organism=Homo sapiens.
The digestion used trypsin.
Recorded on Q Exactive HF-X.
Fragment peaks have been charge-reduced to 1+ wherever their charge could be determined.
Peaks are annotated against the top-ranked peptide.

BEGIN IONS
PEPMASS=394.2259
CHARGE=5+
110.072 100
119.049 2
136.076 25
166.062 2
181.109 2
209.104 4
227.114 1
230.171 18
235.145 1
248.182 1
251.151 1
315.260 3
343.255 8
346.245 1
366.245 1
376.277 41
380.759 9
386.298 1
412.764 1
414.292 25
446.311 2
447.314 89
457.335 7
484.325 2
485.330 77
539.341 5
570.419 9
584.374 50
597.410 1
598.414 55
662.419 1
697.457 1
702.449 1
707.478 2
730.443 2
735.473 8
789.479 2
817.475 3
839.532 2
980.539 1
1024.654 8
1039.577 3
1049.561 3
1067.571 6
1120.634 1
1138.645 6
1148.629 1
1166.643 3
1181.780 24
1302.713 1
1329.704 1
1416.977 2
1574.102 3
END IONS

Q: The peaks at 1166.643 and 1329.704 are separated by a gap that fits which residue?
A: It works out to 163.061, which fits tyrosine (Y) (residue mass 163.063).

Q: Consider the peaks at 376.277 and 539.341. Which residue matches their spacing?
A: Subtraction gives 163.064, which matches the residue mass of tyrosine (Y) (163.063).

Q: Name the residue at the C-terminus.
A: K, lysine.

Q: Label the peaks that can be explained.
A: 376.277 y1 +K[TMT6plex] | 539.341 y2 +Y | 730.443 b4 | 817.475 b5 +S | 980.539 b6 +Y | 1067.571 b7 +S | 1166.643 b8 +V | 1329.704 b9 +Y | 227.114 b2-NH3 | 584.374 b3-NH3 | 1049.561 b7-H2O | 1148.629 b8-H2O | 702.449 a4 | 789.479 a5 | 1039.577 a7 | 1138.645 a8 | 136.076 immonium Y | 230.171 whole tag

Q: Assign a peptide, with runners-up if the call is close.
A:
1) SRK[TMT6plex]ESYSVYVYK[TMT6plex] (99%)

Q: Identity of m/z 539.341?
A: The signal at m/z 539.341 corresponds to y2, namely the last 2 residues (YK), charge 1+.

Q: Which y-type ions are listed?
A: y1 and y2.

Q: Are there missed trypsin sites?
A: 2, after R2 and K3.

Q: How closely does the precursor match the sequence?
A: Calculation gives m/z 394.2259, hence an error of +0.1 ppm.